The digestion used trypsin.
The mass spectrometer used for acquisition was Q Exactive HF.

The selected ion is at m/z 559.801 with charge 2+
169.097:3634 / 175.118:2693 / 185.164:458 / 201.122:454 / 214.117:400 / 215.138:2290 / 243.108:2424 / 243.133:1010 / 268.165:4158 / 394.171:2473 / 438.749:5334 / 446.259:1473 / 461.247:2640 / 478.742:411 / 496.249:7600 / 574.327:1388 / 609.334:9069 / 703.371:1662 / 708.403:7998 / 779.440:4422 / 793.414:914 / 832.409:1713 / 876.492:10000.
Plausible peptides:
  AGNPAVLGYTR: high, 99%
Mods: none
Chemical formula: C49H79N15O15
Monoisotopic mass: 1117.5880 Da
Matched intensity: 80%
Cleavages seen: 6 of 10
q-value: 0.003
Observed mass: 1117.587 Da
Order not fixed by the main ion series: A1-N3, G8-T10
Fragment annotation: 175.118 y1, 496.249 y4, 609.334 y5, 708.403 y6, 779.440 y7, 876.492 y8, 438.749 y8^2, 243.108 b3, 394.171 b5-NH3, 169.097 int(PA), 268.165 int(PAV)
Probably mixed in: ATLEELGSAAR, 2+, precursor 559.30. Ions: 461.247 y5, 574.327 y6, 703.371 y7, 832.409 y8